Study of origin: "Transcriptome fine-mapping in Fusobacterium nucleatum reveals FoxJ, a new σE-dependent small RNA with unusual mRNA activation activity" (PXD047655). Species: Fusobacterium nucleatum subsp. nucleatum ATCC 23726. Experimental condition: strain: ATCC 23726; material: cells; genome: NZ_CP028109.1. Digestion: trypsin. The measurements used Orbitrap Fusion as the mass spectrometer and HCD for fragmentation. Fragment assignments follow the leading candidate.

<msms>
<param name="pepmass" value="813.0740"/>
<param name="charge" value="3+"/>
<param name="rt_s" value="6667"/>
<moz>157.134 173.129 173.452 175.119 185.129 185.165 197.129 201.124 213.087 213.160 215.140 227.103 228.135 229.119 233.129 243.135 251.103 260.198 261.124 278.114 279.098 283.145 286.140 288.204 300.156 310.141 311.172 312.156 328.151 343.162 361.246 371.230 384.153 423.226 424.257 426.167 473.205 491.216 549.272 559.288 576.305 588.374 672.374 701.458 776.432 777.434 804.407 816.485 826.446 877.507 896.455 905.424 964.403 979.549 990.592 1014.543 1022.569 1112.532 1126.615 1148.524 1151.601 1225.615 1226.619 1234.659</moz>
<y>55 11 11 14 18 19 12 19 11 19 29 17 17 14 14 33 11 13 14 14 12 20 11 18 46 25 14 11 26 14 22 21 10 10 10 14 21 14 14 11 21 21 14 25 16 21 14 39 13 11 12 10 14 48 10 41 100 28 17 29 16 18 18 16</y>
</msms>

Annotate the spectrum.
- y2, 260.198
- y3, 361.246
- y5, 588.374
- y6, 701.458
- y7, 816.485
- y8, 979.549
- y9, 1126.615
- b2, 185.129
- b3, 300.156
- b10, 1148.524
- a2, 157.134
- IDN internal, 343.162
- FDY internal, 426.167

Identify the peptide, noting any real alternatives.
AIDNNKTEFDYFYDINLTIK
ID confidence: probable

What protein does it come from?
Formate--tetrahydrofolate ligase (fhs, Q8RHF4), residues 414 to 433.

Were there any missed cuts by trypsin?
1, on the C-terminal side of K6.